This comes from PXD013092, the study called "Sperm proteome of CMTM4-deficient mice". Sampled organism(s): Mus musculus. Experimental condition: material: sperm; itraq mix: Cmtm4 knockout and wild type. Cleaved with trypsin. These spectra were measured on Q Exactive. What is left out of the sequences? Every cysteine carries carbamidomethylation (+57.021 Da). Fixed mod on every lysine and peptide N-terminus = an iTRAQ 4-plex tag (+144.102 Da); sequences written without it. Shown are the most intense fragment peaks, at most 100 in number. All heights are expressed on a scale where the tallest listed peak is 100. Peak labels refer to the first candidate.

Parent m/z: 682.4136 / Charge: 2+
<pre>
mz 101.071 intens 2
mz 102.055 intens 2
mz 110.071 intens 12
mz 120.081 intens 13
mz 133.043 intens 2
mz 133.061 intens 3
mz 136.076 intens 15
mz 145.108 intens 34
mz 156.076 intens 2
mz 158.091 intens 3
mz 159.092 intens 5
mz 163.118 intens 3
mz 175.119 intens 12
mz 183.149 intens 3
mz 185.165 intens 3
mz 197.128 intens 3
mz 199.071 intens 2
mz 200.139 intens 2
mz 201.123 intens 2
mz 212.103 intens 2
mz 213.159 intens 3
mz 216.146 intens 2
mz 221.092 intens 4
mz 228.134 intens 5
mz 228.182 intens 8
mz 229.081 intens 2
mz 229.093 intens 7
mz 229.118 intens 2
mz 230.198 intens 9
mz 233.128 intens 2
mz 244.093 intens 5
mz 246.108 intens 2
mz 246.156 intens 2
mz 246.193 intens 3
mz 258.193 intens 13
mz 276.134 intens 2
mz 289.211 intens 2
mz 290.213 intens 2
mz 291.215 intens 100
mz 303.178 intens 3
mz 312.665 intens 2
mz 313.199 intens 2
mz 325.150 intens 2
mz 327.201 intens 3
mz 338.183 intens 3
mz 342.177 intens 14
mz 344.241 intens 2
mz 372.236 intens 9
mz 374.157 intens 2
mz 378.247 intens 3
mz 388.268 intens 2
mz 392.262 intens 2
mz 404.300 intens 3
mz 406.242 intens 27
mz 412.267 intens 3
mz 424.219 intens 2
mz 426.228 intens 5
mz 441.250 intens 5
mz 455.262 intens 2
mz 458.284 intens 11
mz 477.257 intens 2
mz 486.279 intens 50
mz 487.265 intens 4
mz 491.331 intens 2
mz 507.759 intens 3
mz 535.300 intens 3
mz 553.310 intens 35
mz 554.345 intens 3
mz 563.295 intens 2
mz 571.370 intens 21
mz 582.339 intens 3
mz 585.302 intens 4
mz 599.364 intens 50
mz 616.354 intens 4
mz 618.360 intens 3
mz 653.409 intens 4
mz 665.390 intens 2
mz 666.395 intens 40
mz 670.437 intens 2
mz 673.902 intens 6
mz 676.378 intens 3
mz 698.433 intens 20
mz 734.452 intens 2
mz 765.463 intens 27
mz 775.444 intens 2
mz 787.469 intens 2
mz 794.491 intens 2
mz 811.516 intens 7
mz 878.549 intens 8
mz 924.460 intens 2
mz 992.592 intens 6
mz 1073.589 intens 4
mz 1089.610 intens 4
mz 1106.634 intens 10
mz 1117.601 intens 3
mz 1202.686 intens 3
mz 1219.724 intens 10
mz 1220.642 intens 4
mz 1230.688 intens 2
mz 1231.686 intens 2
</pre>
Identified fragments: 291.215 (y1), 406.242 (y2), 553.310 (y3), 666.395 (y4), 765.463 (y5), 878.549 (y6), 992.592 (y7), 1106.634 (y8), 258.193 (b1), 372.236 (b2), 486.279 (b3), 599.364 (b4), 698.433 (b5), 811.516 (b6), 535.300 (y3-H2O), 1089.610 (y8-NH3), 582.339 (b4-NH3), 794.491 (b6-NH3), 230.198 (a1), 344.241 (a2), 458.284 (a3), 571.370 (a4), 670.437 (a5), 673.902 (p-NH3++), 185.165 (int. LV-CO), 200.139 (int. NL-CO), 213.159 (int. LV), 228.134 (int. NL), 229.093 (int. NN), 327.201 (int. NLV), 342.177 (int. NNL), 120.081 (imm. F), 145.108 (whole tag)
Best hit: LNNLVLFDK 99%
Modifications: only the fixed ones | Monoisotopic mass: 1362.8115 Da | Precursor mass error: +0.9 ppm | Bonds covered: 8 of 8 | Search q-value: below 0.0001 | From protein: Small ribosomal subunit protein eS25 (Rps25, P62852) | Protein's organism: Mus musculus | Observed mass: 1362.813 Da | Order taken from the database: none